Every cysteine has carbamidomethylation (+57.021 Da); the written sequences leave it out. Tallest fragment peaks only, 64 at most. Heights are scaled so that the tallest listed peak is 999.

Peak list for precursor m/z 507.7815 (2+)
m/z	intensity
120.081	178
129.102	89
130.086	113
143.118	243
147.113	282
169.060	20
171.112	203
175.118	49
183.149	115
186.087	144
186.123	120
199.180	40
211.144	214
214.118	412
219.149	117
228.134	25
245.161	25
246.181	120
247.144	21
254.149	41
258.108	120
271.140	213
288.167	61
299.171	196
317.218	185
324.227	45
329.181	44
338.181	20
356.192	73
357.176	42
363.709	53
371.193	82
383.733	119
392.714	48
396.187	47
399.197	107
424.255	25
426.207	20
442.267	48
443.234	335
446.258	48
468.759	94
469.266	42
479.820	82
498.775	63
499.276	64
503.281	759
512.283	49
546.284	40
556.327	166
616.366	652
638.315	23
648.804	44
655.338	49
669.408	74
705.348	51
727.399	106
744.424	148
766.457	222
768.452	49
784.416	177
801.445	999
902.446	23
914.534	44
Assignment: [Carbamyl]-GLGQLGEAVK - 0.99
Modifications: carbamylation on the N-terminus; Theoretical neutral mass: 1013.5506 Da; Bonds covered: 9 of 9; Stretches of unproven order: none
Fragment ions:
120.081	178	none
129.102	89	y1-H2O
130.086	113	y1-NH3
143.118	243	int. LG-CO
147.113	282	y1
169.060	20	none
171.112	203	int. LG
175.118	49	none
183.149	115	none
186.087	144	int. GQ
186.123	120	a2
199.180	40	none
211.144	214	none
214.118	412	b2
219.149	117	none
228.134	25	none
245.161	25	none
246.181	120	y2
247.144	21	none
254.149	41	none
258.108	120	int. GEA
271.140	213	b3
288.167	61	none
299.171	196	int. LGQ
317.218	185	y3
324.227	45	none
329.181	44	none
338.181	20	none
356.192	73	int. GQLG
357.176	42	int. GEAV
363.709	53	y7-H2O++
371.193	82	int. LGEA
383.733	119	none
392.714	48	y8-NH3++
396.187	47	none
399.197	107	b4
424.255	25	none
426.207	20	none
442.267	48	none
443.234	335	none
446.258	48	y4
468.759	94	none
469.266	42	none
479.820	82	none
498.775	63	prec-H2O++
499.276	64	prec-H2O++ isotope
503.281	759	y5
512.283	49	b5
546.284	40	none
556.327	166	none
616.366	652	y6
638.315	23	none
648.804	44	none
655.338	49	none
669.408	74	none
705.348	51	none
727.399	106	y7-NH3
744.424	148	y7
766.457	222	none
768.452	49	none
784.416	177	y8-NH3
801.445	999	y8
902.446	23	none
914.534	44	y9

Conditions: Source organism: Homo sapiens. Proteins were subjected to digestion with trypsin. For these spectra the fragmentation method was HCD.